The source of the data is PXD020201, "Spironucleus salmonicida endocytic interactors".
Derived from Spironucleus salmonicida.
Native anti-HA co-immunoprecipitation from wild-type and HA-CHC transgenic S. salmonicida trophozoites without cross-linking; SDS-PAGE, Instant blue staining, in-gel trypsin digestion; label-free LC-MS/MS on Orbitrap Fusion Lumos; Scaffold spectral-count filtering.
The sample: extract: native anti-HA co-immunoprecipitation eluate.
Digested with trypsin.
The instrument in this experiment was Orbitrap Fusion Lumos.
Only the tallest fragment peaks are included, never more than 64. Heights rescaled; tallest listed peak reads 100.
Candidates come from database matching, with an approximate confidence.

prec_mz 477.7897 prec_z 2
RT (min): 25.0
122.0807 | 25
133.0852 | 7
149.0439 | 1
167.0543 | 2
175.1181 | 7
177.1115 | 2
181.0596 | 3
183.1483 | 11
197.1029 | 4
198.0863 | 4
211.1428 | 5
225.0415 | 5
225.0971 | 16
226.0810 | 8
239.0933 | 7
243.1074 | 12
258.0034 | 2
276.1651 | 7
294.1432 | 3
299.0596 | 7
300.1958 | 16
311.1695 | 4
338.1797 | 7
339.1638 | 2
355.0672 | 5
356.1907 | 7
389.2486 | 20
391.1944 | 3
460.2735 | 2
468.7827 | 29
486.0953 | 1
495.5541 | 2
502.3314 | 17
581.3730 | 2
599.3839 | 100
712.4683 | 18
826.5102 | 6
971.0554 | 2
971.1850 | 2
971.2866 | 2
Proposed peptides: {"QNLPILTR": "firm"}
Elemental formula: C42H75N13O12
Explained intensity: 75%
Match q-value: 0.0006
Source protein: Uridine kinase (SS50377_11290, V6LVN2)
Location: 158-165
Taxon: Spironucleus salmonicida
Measured neutral mass: 953.565 Da
Annotation:
122.0807 | 25 [?]
133.0852 | 7 [?]
149.0439 | 1 [?]
167.0543 | 2 [?]
175.1181 | 7 [y1+]
177.1115 | 2 [?]
181.0596 | 3 [?]
183.1483 | 11 [int. LP-CO]
197.1029 | 4 [?]
198.0863 | 4 [?]
211.1428 | 5 [int. LP]
225.0415 | 5 [?]
225.0971 | 16 [b2-H2O+]
226.0810 | 8 [b2-NH3+]
239.0933 | 7 [?]
243.1074 | 12 [b2+]
258.0034 | 2 [?]
276.1651 | 7 [y2+]
294.1432 | 3 [?]
299.0596 | 7 [?]
300.1958 | 16 [y5++]
311.1695 | 4 [?]
338.1797 | 7 [b3-H2O+]
339.1638 | 2 [b3-NH3+]
355.0672 | 5 [?]
356.1907 | 7 [b3+]
389.2486 | 20 [y3+]
391.1944 | 3 [?]
460.2735 | 2 [?]
468.7827 | 29 [precursor-H2O++]
486.0953 | 1 [?]
495.5541 | 2 [?]
502.3314 | 17 [y4+]
581.3730 | 2 [y5-H2O+]
599.3839 | 100 [y5+]
712.4683 | 18 [y6+]
826.5102 | 6 [y7+]
971.0554 | 2 [?]
971.1850 | 2 [?]
971.2866 | 2 [?]